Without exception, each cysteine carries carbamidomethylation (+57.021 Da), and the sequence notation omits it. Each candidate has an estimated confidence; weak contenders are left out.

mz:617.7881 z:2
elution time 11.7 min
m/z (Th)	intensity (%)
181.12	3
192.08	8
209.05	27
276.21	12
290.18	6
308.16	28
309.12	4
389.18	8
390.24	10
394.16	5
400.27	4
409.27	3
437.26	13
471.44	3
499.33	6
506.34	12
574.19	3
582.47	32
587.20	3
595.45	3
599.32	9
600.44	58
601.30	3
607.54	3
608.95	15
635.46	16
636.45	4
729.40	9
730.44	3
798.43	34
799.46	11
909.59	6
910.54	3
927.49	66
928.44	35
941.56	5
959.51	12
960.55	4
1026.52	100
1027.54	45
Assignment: AHVEYETETR
Assignment confidence: 99%
Modifications: none; Monoisotopic mass: 1233.5626 Da; Error: -0.8 ppm; Bond coverage: 7 of 9; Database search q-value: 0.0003; Specificity: one end was not made by the enzyme
Interpreted peaks:
- y2 +TR, 276.21
- y4 +TE, 506.34
- y5 +E, 635.46
- y6 +Y, 798.43
- y7 +E, 927.49
- y8 +V, 1026.52
- y9²⁺ +H, 582.47
- b2 +AH, 209.05
- b3 +V, 308.16
- b4 +E, 437.26
- b5 +Y, 600.44
- b6 +E, 729.40
- b8 +TE, 959.51
- y7-H2O, 909.59
- b3-H2O, 290.18
- b8-H2O, 941.56
- a2, 181.12
- a4, 409.27
- precursor-H2O²⁺, 608.95
- b5+i, 601.30
- y5+i, 636.45
- b6+i, 730.44
- y6+i, 799.46
- y7+i, 928.44
- b8+i, 960.55
- y8+i, 1027.54

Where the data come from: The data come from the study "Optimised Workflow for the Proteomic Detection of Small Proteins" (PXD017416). organism=Bacillus subtilis subsp. subtilis str. 168. Experimental condition: strain: 168 trp+; material: cells (intracellular proteins); extract: Arg-C digest; method: LTQ Orbitrap Elite, CID. Fragmentation = CID. Fragments were measured at unit resolution, so match them within 0.5 m/z.